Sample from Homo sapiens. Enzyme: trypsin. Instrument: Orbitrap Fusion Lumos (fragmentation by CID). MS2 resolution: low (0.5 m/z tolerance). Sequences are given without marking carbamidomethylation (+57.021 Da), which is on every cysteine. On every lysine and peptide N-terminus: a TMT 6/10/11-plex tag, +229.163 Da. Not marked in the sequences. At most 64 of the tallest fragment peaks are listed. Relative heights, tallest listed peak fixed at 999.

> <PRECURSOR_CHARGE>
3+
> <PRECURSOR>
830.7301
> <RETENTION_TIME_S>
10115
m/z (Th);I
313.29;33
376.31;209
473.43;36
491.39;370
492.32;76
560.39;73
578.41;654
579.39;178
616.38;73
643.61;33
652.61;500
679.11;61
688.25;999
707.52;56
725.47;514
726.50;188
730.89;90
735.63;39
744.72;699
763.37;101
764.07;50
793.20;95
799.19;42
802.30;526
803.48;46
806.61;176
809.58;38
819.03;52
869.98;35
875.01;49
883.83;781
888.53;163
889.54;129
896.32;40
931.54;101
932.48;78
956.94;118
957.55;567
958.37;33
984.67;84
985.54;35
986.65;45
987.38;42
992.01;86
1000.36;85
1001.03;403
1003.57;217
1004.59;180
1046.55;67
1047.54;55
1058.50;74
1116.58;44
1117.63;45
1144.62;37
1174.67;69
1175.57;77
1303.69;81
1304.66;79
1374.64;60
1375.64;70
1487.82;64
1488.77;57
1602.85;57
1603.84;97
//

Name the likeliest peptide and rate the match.
* AEGEWEDQEALDYFSDK | 99%

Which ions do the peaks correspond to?
376.31: y1+, 473.43: y2-H2O+, 491.39: y2+, 492.32: y2+ iso1, 560.39: y3-H2O+, 578.41: y3+, 579.39: y3+ iso1, 616.38: b4+, 652.61: b9++, 688.25: b10++, 707.52: y4-H2O+, 725.47: y4+, 726.50: y4+ iso1, 744.72: b11++, 793.20: b12-H2O++, 802.30: b12++, 883.83: b13++, 888.53: y5+, 931.54: b6+, 956.94: b14++, 1000.36: b15++, 1003.57: y6+, 1046.55: b7+, 1047.54: b7+ iso1, 1116.58: y7+, 1174.67: b8+, 1303.69: b9+, 1304.66: b9+ iso1, 1374.64: b10+, 1487.82: b11+, 1488.77: b11+ iso1, 1602.85: b12+

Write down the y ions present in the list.
y1, y2, y3, y4, y5, y6 and y7.

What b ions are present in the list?
b4, b6, b7, b8, b9, b10, b11, b12, b13, b14 and b15.